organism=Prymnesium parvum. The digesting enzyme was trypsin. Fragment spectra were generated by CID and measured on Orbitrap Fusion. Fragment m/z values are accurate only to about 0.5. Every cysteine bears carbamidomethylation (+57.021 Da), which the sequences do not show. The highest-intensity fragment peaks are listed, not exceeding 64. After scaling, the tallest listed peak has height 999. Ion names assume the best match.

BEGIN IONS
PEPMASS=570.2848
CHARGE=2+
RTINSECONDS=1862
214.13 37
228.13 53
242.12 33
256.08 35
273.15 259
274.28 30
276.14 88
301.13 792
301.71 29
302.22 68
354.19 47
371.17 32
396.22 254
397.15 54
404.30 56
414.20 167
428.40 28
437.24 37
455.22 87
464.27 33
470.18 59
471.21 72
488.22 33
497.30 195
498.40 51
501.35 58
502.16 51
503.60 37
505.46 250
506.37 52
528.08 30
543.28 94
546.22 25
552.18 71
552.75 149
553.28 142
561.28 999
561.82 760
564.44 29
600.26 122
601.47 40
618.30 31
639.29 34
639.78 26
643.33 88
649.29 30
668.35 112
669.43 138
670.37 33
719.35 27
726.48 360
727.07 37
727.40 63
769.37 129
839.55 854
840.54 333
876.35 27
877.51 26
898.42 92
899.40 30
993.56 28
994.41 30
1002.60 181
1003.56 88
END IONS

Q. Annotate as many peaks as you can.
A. 276.14 [y2+]; 404.30 [y3+]; 668.35 [y5+]; 769.37 [y6+]; 898.42 [y7+]; 242.12 [b2+]; 371.17 [b3+]; 488.22 [y4-NH3+]; 993.56 [y8-H2O+]; 994.41 [y8-NH3+]; 497.30 [y8-H2O++]; 354.19 [b3-NH3+]; 455.22 [b4-NH3+]; 618.30 [b5-NH3+]; 719.35 [b6-NH3+]; 214.13 [a2+]; 561.28 [p-H2O++]; 899.40 [y7+ iso1]

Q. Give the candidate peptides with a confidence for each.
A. QIETYTQTR
Match confidence: 99%
Runners-up: n/a

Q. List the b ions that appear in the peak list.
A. b2 and b3.

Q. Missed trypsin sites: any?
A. Count: 0.

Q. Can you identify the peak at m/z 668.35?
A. The ion y5+ accounts for m/z 668.35: the last 5 residues (YTQTR), charge 1+.